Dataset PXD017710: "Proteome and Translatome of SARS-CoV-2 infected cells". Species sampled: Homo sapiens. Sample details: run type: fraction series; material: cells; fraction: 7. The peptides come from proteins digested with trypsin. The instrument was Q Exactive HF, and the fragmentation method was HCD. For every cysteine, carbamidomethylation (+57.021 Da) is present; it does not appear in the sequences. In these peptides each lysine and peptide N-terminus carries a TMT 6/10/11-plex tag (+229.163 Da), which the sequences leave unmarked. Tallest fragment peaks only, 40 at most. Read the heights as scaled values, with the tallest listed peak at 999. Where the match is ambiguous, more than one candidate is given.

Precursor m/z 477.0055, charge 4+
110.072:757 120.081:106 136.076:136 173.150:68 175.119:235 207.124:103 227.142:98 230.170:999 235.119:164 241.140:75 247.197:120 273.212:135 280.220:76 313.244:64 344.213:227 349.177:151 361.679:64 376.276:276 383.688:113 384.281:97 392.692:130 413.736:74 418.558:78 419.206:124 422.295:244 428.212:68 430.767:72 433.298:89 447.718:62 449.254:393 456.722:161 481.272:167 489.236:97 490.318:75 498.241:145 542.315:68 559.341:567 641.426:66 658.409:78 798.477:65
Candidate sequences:
1) NHTDSAGTPHVS(-h2o)GGK - very likely
Formula: C75[13C]8H131N23[15N]2O26; Theoretical neutral mass: 1903.9906 Da; Matched intensity: 67%; Bond coverage: 11 of 14; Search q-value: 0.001; Source protein: Sickle tail protein homolog (KIAA1217, Q5T5P2); Taxon: Homo sapiens; Neutral mass: 1903.993 Da; Order taken from the database: T3-D4, T8-H10
Ion assignments: 230.170 tag ion | 110.072 immonium H | 559.341 y4 | 376.276 y1 | 344.213 b1 | 481.272 b2 | 235.119 int(PH) | 456.722 b7(2+) | 349.177 b4(2+) | 498.241 b8-H2O(2+) | 392.692 b5(2+) | 419.206 b6-H2O(2+) | 383.688 b5-H2O(2+) | 207.124 int(PH-CO) | 433.298 y2 | 658.409 y5 | 490.318 y3 | 241.140 b2(2+) | 542.315 y4-NH3 | 428.212 b6(2+) | 447.718 b7-H2O(2+)